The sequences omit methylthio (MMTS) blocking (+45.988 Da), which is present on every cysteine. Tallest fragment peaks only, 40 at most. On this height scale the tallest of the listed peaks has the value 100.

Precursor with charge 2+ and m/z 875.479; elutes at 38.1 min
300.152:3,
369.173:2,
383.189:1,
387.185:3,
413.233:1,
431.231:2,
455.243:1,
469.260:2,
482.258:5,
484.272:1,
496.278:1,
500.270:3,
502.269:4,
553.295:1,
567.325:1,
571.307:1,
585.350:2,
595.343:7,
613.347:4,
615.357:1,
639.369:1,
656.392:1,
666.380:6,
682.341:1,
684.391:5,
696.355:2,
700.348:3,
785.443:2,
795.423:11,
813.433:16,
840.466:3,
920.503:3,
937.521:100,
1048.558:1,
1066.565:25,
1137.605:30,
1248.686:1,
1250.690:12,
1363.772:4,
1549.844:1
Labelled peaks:
431.231,y3
502.269,y4
615.357,y5
840.466,y7
937.521,y8
469.260,y8++
1066.565,y9
1137.605,y10
1250.690,y11
1363.772,y12
1549.844,y14
387.185,b4
500.270,b5
613.347,b6
684.391,b7
813.433,b8
1248.686,b12
920.503,y8-NH3
1048.558,y9-H2O
369.173,b4-H2O
482.258,b5-H2O
595.343,b6-H2O
666.380,b7-H2O
795.423,b8-H2O
656.392,a7
785.443,a8
300.152,internal GEL
413.233,internal GELL
Match: TVGELLAEPPQIAQQR
Est. probability: 99%
Next best: none
PTMs: none
Molecular formula: C76H128N22O25
Share of listed intensity explained: 94%
Bonds covered: 10 of 15
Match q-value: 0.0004
Source protein: Dynamin, putative (Tb03.48K5.360, Q582Q9)
Order not fixed by the main ion series: T1-V2, G3-E4, P10-Q11, Q14-R16

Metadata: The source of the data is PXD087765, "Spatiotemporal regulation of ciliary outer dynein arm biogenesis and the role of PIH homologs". Taxon: Trypanosoma brucei. Sample details: genotype: PIH1D1 RNAi knockdown. The protein sample was treated with trypsin for digestion. The instrument in this experiment was TripleTOF 5600.